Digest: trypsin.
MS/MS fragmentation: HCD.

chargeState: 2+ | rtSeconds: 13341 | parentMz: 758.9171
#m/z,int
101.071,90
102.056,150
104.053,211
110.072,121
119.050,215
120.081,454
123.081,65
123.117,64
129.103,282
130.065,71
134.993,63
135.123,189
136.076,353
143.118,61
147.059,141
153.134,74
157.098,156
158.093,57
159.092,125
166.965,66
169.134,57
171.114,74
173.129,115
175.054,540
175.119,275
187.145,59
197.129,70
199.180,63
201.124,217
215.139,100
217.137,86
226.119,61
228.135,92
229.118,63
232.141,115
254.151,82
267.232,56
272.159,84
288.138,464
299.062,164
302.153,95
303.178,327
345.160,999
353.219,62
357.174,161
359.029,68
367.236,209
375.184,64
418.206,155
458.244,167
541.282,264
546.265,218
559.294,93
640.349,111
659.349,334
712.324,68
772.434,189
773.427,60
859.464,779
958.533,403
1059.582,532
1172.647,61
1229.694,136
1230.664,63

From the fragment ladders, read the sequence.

The uncharged mass of the precursor at m/z 758.9171 (2+) is 1515.820 Da.

y series | from C-terminus | start H2O + H+ (19.018):
y1 175.119: +156.101 = R
y2 232.141: +57.022 = G
y3 303.178: +71.037 = A
y4 418.206: +115.028 = D
y5 546.265: +128.059 = Q
y6 659.349: +113.084 = L/I
y7 772.434: +113.085 = L/I
y8 859.464: +87.030 = S
y9 958.533: +99.069 = V
y10 1059.582: +101.049 = T
y12 1229.694: +170.112 = a gap, perhaps A + V, or G + L/I
Step from the final y ion to the whole peptide (MH+): 287.13 = a gap, perhaps M + R, or T + W

b series (read from the N-terminus; start 1.007, a proton):
b ion 175.054: +174.047 = maybe S + S
b ion 288.138: +113.084 = L/I
b ion 345.160: +57.022 = G
b ion 458.244: +113.084 = L/I
b ion 559.294: +101.050 = T

So far the sequence reads <gap 174.047>LGLTVSLLQDAGR, with masses in place of the unread parts. Any L could be I.

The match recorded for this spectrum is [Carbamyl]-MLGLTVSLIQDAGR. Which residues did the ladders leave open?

[Carbamyl]-M accounts for the 174.047 gap (calc. 174.046).
The peptide's calculated mass is 1515.808 Da.

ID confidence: 0.90
Peak labels: imm Q at 101.07, imm M at 104.05, internal-LG-CO at 143.12, a1 at 147.06, y1-NH3 at 158.09, internal-LG at 171.11, internal-TV-CO at 173.13, b1 at 175.05, y1 at 175.12, internal-LT-CO at 187.15, internal-LT-H2O at 197.13, internal-TV at 201.12, internal-LT at 215.14, y2 at 232.14, internal-GLT-H2O at 254.15, internal-GLT at 272.16, b2 at 288.14, y3 at 303.18, b3 at 345.16, y4 at 418.21, b4 at 458.24, b5-H2O at 541.28, y5 at 546.27, b5 at 559.29, b6-H2O at 640.35, y6 at 659.35, y7 at 772.43, y8 at 859.46, y9 at 958.53, y10 at 1059.58, y12 at 1229.69